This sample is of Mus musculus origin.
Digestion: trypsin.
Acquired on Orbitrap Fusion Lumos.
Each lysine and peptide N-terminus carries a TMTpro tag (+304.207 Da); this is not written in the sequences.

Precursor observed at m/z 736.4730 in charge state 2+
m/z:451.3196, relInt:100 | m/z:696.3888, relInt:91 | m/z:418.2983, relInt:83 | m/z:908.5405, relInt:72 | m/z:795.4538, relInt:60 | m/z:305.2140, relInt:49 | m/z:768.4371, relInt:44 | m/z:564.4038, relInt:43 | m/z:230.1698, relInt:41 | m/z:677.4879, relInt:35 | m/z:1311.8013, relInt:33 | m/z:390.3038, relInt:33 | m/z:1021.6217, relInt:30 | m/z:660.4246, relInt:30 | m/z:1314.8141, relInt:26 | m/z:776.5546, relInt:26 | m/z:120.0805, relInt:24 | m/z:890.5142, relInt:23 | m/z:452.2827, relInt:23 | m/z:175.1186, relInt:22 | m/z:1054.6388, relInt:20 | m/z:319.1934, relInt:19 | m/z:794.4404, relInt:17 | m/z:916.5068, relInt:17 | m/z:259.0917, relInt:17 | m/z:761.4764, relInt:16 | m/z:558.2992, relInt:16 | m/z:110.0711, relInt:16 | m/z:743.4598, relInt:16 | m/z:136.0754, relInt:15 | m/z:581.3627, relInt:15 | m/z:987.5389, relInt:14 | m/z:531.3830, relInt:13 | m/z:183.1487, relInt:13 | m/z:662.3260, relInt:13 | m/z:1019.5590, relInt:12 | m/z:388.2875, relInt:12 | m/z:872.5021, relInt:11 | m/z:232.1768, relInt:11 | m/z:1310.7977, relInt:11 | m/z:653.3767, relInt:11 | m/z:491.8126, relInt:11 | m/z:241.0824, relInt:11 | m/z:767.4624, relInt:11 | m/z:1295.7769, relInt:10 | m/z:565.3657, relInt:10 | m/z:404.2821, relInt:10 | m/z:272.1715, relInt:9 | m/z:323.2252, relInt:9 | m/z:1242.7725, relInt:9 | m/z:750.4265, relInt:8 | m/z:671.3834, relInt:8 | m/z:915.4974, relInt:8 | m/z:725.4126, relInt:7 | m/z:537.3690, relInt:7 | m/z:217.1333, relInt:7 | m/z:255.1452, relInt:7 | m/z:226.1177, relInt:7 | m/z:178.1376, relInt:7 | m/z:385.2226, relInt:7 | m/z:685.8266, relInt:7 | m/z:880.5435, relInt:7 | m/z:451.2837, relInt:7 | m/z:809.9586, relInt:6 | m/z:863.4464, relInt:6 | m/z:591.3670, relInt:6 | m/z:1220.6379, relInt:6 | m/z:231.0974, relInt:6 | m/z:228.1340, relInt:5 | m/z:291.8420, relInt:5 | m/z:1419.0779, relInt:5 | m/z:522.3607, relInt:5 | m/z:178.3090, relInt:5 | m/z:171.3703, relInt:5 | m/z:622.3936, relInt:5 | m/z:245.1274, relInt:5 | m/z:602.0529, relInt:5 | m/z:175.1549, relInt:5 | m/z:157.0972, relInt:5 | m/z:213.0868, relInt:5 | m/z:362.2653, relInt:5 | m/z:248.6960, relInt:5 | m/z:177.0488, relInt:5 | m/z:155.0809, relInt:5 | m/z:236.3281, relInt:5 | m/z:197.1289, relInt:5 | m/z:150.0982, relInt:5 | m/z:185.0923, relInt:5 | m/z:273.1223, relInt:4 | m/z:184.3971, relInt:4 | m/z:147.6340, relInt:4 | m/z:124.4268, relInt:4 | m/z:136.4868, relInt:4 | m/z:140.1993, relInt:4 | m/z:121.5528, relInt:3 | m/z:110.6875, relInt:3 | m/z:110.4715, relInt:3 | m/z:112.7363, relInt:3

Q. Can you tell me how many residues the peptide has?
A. Number of residues: 7.

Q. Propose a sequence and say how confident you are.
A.
* LYDVLIK, probability 0.99

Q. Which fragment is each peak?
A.
m/z 136.08: immonium Y
m/z 305.21: cleaved tag
m/z 390.30: a1
m/z 418.30: b1
m/z 451.32: y1
m/z 564.40: y2
m/z 581.36: b2
m/z 677.49: y3
m/z 696.39: b3
m/z 767.46: a4
m/z 776.55: y4
m/z 795.45: b4
m/z 880.54: a5
m/z 908.54: b5
m/z 1021.62: b6
m/z 1054.64: y6

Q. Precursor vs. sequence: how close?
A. The error is +0.5 ppm, given a calculated m/z of 736.4726.

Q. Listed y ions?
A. y1, y2, y3, y4 and y6.

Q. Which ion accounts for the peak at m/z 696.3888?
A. m/z 696.3888 is labelled b3, which refers to the first 3 residues (LYD), charge 1+.

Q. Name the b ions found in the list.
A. b1, b2, b3, b4, b5 and b6.